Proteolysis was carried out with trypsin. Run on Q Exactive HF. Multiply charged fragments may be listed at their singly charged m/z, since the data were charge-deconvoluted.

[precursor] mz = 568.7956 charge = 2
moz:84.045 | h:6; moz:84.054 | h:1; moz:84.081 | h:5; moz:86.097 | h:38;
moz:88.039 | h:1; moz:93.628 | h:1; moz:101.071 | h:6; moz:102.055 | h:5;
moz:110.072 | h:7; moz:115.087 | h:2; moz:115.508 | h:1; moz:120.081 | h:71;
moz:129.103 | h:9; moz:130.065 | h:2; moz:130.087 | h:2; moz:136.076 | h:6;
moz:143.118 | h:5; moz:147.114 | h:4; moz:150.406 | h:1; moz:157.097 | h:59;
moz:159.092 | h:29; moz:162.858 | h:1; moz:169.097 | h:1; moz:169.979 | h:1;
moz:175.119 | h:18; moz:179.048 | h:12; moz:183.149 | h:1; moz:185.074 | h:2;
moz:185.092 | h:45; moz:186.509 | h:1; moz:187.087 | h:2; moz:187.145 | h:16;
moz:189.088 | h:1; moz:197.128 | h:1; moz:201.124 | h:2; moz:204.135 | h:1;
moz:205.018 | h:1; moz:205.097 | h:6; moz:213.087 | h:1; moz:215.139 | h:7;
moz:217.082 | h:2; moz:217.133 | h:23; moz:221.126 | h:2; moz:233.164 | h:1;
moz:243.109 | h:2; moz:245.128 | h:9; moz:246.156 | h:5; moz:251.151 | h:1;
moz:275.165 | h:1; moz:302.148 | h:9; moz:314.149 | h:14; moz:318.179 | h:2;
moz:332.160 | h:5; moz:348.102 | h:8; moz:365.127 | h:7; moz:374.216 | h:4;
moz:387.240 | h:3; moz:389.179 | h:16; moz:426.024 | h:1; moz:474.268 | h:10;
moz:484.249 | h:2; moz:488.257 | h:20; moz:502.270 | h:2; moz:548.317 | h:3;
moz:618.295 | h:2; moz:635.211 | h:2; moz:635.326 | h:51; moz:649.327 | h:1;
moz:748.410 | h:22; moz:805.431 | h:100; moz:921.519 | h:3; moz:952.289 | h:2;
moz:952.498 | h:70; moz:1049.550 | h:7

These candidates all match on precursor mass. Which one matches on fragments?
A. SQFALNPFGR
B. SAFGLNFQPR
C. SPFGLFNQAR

C
Matches (b and y ions) = 2 for A, 2 for B and 14 for C.

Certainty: very high, 99%
Peak annotations: 84.045 = imm(Q-NH3) | 86.097 = imm(L/I) | 101.071 = imm(Q) | 120.081 = imm(F) | 157.097 = a2 | 175.119 = y1 | 185.092 = b2 | 205.097 = int. FG | 217.133 = int. PF-CO | 243.109 = int. NQ | 245.128 = int. PF | 246.156 = y2 | 302.148 = int. PFG | 314.149 = b3-H2O | 318.179 = int. FGL | 332.160 = b3 | 374.216 = y3 | 389.179 = b4 | 474.268 = a5 | 488.257 = y4 | 502.270 = b5 | 618.295 = y5-NH3 | 635.326 = y5 | 649.327 = b6 | 748.410 = y6 | 805.431 = y7 | 952.498 = y8 | 1049.550 = y9